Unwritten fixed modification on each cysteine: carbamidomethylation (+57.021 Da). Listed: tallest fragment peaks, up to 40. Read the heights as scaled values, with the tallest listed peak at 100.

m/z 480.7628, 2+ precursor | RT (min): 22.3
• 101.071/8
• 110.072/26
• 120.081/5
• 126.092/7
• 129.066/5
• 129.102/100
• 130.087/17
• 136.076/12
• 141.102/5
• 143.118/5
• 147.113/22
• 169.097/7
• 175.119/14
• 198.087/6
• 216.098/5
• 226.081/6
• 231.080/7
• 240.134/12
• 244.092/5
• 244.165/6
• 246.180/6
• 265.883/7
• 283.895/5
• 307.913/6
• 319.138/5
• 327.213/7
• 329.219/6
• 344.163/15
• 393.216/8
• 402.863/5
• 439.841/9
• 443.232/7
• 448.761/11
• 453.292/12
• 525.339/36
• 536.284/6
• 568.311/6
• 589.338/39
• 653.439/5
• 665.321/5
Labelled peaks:
147.113,y1
246.180,y2
393.216,y3
589.338,y5
244.092,b2
568.311,b5
129.102,y1-18
130.087,y1-17
329.219,y3-64
525.339,y5-64
226.081,b2-18
216.098,a2
448.761,prec-64^2+
344.163,int. PVM[Oxidation]
443.232,int. PVM[Oxidation]V
101.071,immonium Q
Proposed peptide: [Formyl]-SQKPVM[Oxidation]VK (high, 85%); else something else (very low, 15%)
PTMs: formylation on the N-terminus and oxidation on M6
Mass error: +0.0 ppm
Share of listed intensity explained: 61%
Protein's organism: Homo sapiens
Observed mass: 959.511 Da
Order not fixed by the main ion series: S1-Q2, P4-V5

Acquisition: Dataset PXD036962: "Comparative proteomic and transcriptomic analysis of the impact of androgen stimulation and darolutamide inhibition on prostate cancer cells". Sample organism: Homo sapiens. Sample details: strain: VCaP; material: prostate cancer cell line. Peptides were produced with trypsin as the protease. Measured on Q Exactive Plus (HCD).